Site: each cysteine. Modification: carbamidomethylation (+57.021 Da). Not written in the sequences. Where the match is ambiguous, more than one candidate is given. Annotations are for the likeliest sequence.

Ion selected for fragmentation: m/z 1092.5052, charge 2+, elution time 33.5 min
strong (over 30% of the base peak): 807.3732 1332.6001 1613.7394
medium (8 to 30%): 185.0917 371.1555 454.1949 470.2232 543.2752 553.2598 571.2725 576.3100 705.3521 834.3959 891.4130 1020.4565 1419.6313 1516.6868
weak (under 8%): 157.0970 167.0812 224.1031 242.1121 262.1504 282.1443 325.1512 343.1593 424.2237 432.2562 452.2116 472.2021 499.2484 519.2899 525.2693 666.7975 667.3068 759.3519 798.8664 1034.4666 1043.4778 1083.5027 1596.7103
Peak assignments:
PS-CO internal 157.0970
PS-H2O internal 167.0812
PS internal 185.0917
PSG-H2O internal 224.1031
PSG internal 242.1121
y2 262.1504
PPS internal 282.1443
PSGE internal 371.1555
y4 432.2562
b5-H2O 452.2116
b5 470.2232
PSGET internal 472.2021
y5 519.2899
a6 543.2752
b6-H2O 553.2598
b6 571.2725
y6 576.3100
y7 705.3521
y16-NH3²⁺ 798.8664
y16²⁺ 807.3732
y8 834.3959
y9 891.4130
y10 1020.4565
y21-NH3²⁺ 1034.4666
p-H2O²⁺ 1083.5027
y13 1332.6001
y14 1419.6313
y15 1516.6868
y16-NH3 1596.7103
y16 1613.7394
Call: VPSGETPPSPSQEGEEGSGLSR - high
Modified residues: none
Chemical formula: C89H142N26O38
Calculated mass: 2182.9978 Da
Precursor error: -0.9 ppm
Matched intensity: 90%
Protein: Zinc finger protein 219 (ZNF219, Q9P2Y4)
Position in protein: 690-711
Taxon: Homo sapiens
Neutral mass: 2182.996 Da
Stretches of unproven order: V1-E5, P10-Q12, G19-L20, S21-R22

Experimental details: Biological source: Homo sapiens. Proteins were proteolysed with trypsin. Fragmentation: HCD.